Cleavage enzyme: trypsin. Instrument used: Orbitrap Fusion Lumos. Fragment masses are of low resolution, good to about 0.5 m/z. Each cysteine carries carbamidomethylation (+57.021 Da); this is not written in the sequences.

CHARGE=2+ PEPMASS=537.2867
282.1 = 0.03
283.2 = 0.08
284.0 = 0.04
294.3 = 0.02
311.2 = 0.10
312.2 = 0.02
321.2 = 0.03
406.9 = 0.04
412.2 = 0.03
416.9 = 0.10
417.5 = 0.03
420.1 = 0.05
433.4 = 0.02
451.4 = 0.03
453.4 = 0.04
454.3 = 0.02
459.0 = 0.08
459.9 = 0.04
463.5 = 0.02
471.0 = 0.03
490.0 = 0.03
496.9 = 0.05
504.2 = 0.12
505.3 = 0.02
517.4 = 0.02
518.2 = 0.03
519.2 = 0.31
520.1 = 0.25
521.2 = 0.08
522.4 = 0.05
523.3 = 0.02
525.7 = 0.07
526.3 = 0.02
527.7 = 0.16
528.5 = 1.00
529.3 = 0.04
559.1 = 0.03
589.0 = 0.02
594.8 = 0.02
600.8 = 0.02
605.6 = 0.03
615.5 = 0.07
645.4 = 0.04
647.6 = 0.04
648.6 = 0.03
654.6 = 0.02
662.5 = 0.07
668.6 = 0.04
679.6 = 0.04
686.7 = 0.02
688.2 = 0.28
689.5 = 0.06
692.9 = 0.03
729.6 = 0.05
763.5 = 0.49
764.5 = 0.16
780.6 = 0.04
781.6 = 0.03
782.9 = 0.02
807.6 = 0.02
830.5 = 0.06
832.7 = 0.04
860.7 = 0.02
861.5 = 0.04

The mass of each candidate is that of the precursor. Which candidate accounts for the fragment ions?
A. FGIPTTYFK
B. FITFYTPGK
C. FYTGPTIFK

The answer is FYTGPTIFK, option C.

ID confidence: 0.95
Peak identities: y6 (662.5), y7 (763.5), b2 (311.2), b3 (412.2), b4-H2O (451.4), a2 (283.2), parent-H2O 2+ (528.5), y7 iso1 (764.5)